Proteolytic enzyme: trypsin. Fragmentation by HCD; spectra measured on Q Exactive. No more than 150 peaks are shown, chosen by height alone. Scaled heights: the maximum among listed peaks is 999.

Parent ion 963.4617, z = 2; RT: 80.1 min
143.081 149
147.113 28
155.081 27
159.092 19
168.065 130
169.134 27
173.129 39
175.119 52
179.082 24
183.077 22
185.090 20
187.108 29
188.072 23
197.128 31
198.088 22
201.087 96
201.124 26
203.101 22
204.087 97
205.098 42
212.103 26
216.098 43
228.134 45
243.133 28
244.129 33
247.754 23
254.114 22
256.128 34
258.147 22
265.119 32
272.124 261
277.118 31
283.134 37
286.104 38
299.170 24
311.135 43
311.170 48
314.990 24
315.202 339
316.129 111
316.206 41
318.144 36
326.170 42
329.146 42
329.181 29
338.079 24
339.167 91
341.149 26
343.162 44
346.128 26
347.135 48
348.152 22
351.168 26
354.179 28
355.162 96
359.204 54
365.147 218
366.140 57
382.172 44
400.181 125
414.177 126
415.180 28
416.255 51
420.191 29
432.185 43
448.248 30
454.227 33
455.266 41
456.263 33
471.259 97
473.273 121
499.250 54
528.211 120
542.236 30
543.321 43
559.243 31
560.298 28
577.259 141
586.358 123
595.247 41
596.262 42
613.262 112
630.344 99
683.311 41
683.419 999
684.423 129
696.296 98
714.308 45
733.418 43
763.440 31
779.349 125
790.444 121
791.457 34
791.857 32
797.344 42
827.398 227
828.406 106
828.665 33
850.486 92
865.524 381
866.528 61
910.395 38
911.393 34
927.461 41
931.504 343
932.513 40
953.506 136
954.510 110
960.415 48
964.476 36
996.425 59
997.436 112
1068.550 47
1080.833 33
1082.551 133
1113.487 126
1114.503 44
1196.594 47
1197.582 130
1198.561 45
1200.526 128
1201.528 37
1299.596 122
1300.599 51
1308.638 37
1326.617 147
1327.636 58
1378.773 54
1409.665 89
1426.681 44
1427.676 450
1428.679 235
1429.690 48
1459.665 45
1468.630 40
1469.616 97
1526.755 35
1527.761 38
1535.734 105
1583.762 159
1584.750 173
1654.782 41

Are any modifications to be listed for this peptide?
Yes. Modification entry: deamidation on Q10.

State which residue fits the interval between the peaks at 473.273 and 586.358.
A gap of 113.085 fits leucine or isoleucine (L/I), residue mass 113.084.

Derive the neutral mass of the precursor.
Taking the proton mass 1.00728 off the m/z and then multiplying by 2 gives 1924.909 Da.

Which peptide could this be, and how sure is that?
#1 AAEAGVTEDQ[+0.9840]YGFLGTPAK, near certain

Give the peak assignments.
143.081: b2
147.113: y1
201.124: y2-NH3
228.134: internal AGV
244.129: a3
254.114: b3-H2O
256.128: internal GTP
258.147: internal GVT
272.124: b3
315.202: y3
316.206: y3+i
329.146: internal AEAG
329.181: internal AGVT
343.162: b4
382.172: b5-H2O
400.181: b5
416.255: y4
455.266: y5-H2O
471.259: a6
473.273: y5
499.250: b6
586.358: y6
733.418: y7
790.444: y8
953.506: y9
954.510: y9+i
1082.551: y10
1197.582: y11
1326.617: y12
1409.665: y13-H2O
1427.676: y13
1428.679: y13+i
1429.690: y13+2i
1526.755: y14
1527.761: y14+i
1583.762: y15
1654.782: y16

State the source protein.
Microtubule-associated protein 1B (Map1b, P15205), residues 1046 to 1064.

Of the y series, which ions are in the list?
y1, y3, y4, y5, y6, y7, y8, y9, y10, y11, y12, y13, y14, y15 and y16.